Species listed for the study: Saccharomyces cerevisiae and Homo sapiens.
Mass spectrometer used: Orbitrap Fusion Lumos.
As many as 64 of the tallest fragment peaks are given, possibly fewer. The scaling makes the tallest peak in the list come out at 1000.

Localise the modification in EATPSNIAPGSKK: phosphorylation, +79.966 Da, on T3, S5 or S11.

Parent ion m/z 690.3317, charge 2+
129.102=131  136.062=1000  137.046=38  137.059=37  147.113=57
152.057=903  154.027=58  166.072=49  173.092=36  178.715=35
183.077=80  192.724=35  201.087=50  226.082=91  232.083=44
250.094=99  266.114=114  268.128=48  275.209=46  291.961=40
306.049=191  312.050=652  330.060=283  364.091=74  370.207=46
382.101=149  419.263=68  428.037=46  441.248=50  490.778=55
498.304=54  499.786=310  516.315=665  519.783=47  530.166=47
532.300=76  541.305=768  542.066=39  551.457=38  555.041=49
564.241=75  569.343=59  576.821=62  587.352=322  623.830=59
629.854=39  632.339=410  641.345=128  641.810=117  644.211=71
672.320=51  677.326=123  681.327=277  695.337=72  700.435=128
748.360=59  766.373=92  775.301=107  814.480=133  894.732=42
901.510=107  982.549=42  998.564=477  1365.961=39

The modification must be on T3, not on S5, to fit b3 at 382.101, y10++ at 499.786 and y10 at 998.564. The signal assigned to y5 at 516.315, y6 at 587.352 and y10 at 998.564 is compatible with T3 and not with S11. The position is T3, as in EAT(+79.97)PSNIAPGSKK.

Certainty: 0.99
Annotation: y11-H3PO4++ (541.305) | y5 (516.315) | y10 (998.564) | y6 (587.352) | y10++ (499.786) | p-H2O++ (681.327) | b3 (382.101) | y8 (814.480) | y1-H2O (129.102) | y7 (700.435) | p-H3PO4++ (641.345) | y9 (901.510) | b7-H2O (775.301) | b8-H3PO4 (766.373) | b2-H2O (183.077) | b3-H2O (364.091) | b7-H3PO4 (695.337) | y4 (419.263) | y12-H3PO4++ (576.821) | y6-H2O (569.343) | y1 (147.113) | y10-H2O++ (490.778) | y5-H2O (498.304) | b2 (201.087) | y2 (275.209) | internal PGSK (370.207) | a2 (173.092)